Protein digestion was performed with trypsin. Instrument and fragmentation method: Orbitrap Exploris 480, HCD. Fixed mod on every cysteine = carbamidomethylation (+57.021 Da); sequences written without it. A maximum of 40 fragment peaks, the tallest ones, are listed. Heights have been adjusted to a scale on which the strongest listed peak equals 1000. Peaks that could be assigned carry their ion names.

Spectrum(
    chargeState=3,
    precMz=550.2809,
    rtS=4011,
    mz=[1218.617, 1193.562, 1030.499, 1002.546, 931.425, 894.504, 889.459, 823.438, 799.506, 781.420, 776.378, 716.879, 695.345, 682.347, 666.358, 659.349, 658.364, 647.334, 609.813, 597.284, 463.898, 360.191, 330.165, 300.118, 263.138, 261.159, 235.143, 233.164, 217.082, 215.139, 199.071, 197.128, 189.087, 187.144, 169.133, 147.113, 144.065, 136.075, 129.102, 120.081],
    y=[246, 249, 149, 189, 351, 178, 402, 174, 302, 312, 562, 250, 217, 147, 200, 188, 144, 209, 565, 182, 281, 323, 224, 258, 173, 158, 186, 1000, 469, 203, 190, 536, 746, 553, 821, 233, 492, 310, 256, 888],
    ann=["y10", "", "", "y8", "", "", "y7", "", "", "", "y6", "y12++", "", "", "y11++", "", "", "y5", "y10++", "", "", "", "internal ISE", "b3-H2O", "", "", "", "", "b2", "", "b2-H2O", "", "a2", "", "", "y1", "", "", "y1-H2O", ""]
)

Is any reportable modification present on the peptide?
Negative.

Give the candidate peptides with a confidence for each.
DTTISELIEDEKQK
Estimated probability: 99%

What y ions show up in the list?
y1, y5, y6, y7, y8, y10, y11 and y12.

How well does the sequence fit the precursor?
That is an error of +0.3 ppm, since the calculated m/z is 550.2807.